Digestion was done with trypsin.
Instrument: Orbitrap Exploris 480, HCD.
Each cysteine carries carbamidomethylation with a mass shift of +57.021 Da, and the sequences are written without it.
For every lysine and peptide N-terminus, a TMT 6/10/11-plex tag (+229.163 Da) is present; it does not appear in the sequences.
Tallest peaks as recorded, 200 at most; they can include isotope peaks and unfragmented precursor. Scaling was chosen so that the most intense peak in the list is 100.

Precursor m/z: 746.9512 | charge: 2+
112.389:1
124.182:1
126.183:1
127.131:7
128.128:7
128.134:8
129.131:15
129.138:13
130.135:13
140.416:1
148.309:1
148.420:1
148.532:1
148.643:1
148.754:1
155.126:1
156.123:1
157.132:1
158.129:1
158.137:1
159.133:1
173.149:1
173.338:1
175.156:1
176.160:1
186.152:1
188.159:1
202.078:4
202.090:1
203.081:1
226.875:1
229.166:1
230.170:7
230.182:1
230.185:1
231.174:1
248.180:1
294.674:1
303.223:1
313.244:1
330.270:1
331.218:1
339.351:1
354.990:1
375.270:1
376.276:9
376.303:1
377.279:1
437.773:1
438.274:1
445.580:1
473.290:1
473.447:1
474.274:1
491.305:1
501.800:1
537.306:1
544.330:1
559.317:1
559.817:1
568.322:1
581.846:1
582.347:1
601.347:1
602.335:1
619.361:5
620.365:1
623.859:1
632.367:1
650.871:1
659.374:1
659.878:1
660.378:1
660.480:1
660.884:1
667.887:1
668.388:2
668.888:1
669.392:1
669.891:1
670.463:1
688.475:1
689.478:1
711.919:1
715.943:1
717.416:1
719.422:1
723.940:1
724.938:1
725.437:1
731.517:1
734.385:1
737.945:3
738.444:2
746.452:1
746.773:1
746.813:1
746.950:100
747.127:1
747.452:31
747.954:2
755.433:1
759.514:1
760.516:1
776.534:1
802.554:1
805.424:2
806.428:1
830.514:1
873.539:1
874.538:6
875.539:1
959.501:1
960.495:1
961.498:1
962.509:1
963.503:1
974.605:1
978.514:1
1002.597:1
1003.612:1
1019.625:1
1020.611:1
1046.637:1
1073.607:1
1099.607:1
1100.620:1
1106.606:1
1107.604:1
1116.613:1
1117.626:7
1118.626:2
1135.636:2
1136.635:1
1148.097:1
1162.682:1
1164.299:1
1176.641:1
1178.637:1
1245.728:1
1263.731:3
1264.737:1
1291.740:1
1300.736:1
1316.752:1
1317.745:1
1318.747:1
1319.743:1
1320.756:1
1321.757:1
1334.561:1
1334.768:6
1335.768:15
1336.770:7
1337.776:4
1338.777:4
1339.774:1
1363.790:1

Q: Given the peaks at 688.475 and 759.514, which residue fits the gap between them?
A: The gap comes to 71.039. The residue that fits is alanine (A), residue mass 71.037.

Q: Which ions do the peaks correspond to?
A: 376.28 (y1) | 491.31 (y2) | 619.36 (y3) | 734.39 (y4) | 805.42 (y5) | 1162.68 (y6) | 581.85 (y6++) | 331.22 (b1) | 688.48 (b2) | 759.51 (b3) | 874.54 (b4) | 437.77 (b4++) | 1002.60 (b5) | 501.80 (b5++) | 1117.63 (b6) | 559.32 (b6++) | 473.29 (y2-H2O) | 474.27 (y2-NH3) | 601.35 (y3-H2O) | 602.34 (y3-NH3) | 670.46 (b2-H2O) | 1099.61 (b6-H2O) | 303.22 (a1) | 660.48 (a2) | 731.52 (a3) | 974.61 (a5) | 737.95 (prec-H2O++) | 746.95 (prec++) | 544.33 (int(KAD)) | 230.17 (cleaved tag) | 127.13 (tag reporter) | 128.13 (tag reporter) | 128.13 (tag reporter) | 129.13 (tag reporter) | 129.14 (tag reporter) | 130.14 (tag reporter) | 231.17 (cleaved tag isotope) | 377.28 (y1 isotope) | 438.27 (b4++ isotope) | 559.82 (b6++ isotope) | 582.35 (y6++ isotope) | 620.37 (y3 isotope) | 689.48 (b2 isotope) | 738.44 (prec-H2O++ isotope) | 747.45 (prec++ isotope) | 747.95 (prec++ 2nd isotope) | 760.52 (b3 isotope) | 806.43 (y5 isotope) | 875.54 (b4 isotope) | 1100.62 (b6-H2O isotope) | 1118.63 (b6 isotope)

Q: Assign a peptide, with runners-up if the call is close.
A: TKADQDK
Probability correct: 99%